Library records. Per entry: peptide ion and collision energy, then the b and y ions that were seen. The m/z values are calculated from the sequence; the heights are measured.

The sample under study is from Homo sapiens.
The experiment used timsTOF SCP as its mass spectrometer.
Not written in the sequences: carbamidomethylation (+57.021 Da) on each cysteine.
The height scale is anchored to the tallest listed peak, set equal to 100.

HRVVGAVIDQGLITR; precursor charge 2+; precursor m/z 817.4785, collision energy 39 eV
393.236 100 b3
687.415 82 y6
719.431 33 b7
832.515 46 b8
915.526 89 y8
947.542 59 b9

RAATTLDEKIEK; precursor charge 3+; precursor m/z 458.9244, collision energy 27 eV
276.155 20 y2
299.183 38 b3
323.692 40 y5(2+)
365.198 24 b7(2+)
381.206 40 y6(2+)
389.239 34 y3
400.230 85 b4
437.748 41 y7(2+)
501.278 100 b5
517.334 24 y4
538.795 25 y9(2+)
550.309 28 b10(2+)
614.362 33 b6
614.830 28 b11(2+)
646.377 49 y5
729.389 36 b7
761.404 75 y6
858.432 56 b8
874.488 5 y7
975.536 20 y8
986.527 24 b9

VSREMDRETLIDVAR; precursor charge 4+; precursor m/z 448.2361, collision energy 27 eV
246.156 9 y2
345.224 39 y3
437.714 20 b7(2+)
460.251 75 y4
502.235 21 b8(2+)
536.809 22 y9(2+)
552.759 100 b9(2+)
573.336 23 y5
603.292 10 b5
609.301 37 b10(2+)
659.843 11 y11(2+)
665.843 25 b11(2+)
686.420 22 y6
718.319 20 b6
723.356 17 b12(2+)
724.364 21 y12(2+)
787.467 13 y7
916.510 9 y8

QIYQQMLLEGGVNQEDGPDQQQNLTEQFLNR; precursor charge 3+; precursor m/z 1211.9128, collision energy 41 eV
242.150 98 b2
402.246 64 y3
549.314 76 y4
677.373 66 y5
792.371 66 b6
806.416 44 y6
894.437 100 y15(2+)
905.455 55 b7
907.463 75 y7
951.951 55 y16(2+)
1018.539 85 b8
1134.590 46 y9
1187.057 54 y20(2+)
1215.568 7 y21(2+)
1308.600 54 y23(2+)
1421.684 66 y25(2+)

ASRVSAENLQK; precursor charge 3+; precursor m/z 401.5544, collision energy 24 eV
275.171 42 y2
315.178 47 b3
388.255 22 y3
408.204 5 b8(2+)
414.246 27 b4
501.278 44 b5
502.298 99 y4
522.793 36 y9(2+)
566.309 51 y10(2+)
572.315 100 b6
631.341 30 y5
701.358 20 b7
702.378 45 y6
815.401 26 b8
888.479 10 y8
928.485 5 b9

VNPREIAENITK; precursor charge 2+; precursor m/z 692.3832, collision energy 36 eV
248.160 55 y2
596.315 85 b5
780.436 62 b7
788.451 58 y7
909.479 41 b8
1023.522 100 b9
1136.606 67 b10

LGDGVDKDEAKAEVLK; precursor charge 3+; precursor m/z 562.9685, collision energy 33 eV
379.742 100 y7(2+)
444.263 87 y8(2+)
501.777 72 y9(2+)
559.345 78 y5
565.824 76 y10(2+)
623.338 97 y11(2+)
664.820 44 b13(2+)
687.440 77 y6
701.383 81 y13(2+)
714.354 72 b14(2+)
758.477 41 y7
758.896 93 y14(2+)
787.407 65 y15(2+)
800.378 86 b8
929.421 16 b9
1000.458 51 b10
1002.547 29 y9

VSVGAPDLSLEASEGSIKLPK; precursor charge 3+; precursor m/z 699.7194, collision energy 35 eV
244.166 83 y2
343.198 64 b4
357.250 79 y3
414.235 96 b5
515.301 100 y10(2+)
679.880 29 y13(2+)
736.422 8 y14(2+)
742.482 39 y7
842.462 68 y16(2+)
877.980 62 y17(2+)
906.491 81 y18(2+)
956.025 100 y19(2+)
958.557 50 y9
999.541 71 y20(2+)
1029.594 69 y10
1158.636 43 y11

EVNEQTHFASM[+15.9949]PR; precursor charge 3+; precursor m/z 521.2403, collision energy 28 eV
506.239 52 y4
545.759 97 y9(2+)
577.276 100 y5
610.280 81 y10(2+)
724.345 46 y6
861.404 62 y7
962.451 60 y8
1090.510 20 y9